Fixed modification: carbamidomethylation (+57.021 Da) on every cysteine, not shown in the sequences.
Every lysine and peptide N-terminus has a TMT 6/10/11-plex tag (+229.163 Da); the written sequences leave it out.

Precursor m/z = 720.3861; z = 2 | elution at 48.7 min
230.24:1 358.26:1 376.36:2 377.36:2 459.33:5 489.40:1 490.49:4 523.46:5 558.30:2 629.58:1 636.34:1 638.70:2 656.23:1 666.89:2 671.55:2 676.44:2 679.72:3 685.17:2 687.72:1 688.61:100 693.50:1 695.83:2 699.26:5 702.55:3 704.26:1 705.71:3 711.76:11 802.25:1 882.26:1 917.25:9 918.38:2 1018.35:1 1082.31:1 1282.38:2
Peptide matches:
1) QAEIMDM[Oxidation]K | very high, 99%
Mass error: +0.7 ppm
Explained intensity: 17%
Cleavages seen: 3 of 7
Source protein: Charged multivesicular body protein 2a (CHMP2A, O43633)
Position in protein: 132-139
Species: Homo sapiens
Precursor neutral mass: 1438.758 Da
Residues whose order the peaks leave open: Q1-E3, I4-D6
Matched peaks: 376.36: y1 +K; 523.46: y2 +M[Oxidation]; 558.30: b3 +QAE; 917.25: b6 +IMD; 711.76: precursor-H2O++; 918.38: b6 isotope

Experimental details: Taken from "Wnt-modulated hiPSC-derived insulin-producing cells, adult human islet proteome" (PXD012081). The analysed material came from Homo sapiens. The study tests whether modulating Wnt signalling (WNT3A, WNT4, WNT5A, WNT5B, WNT5A plus WNT5B, or the tankyrase inhibitor G007-LK) helps hiPSC-derived stage 7 insulin-producing cells mature toward adult human islets. Cells from three hiPSC lines at stages S6, S7 day 7, S7 day 14 and Wnt-modulated S7 cells, together with pooled adult human islets, were compared by TMT 11-plex global proteomics. Each LC-MS run is one basic-pH fraction of a multiplexed pool, so each run holds all conditions. Sample details: run type: fraction series; material: hiPSC-derived pancreatic endocrine cells and adult pancreatic islets (mixed in TMT pool); extract: basic pH reversed-phase peptide fraction. For digestion, trypsin was used. MS instrument: Orbitrap Fusion | fragmentation: CID. Fragments were measured at unit resolution, so match them within 0.5 m/z.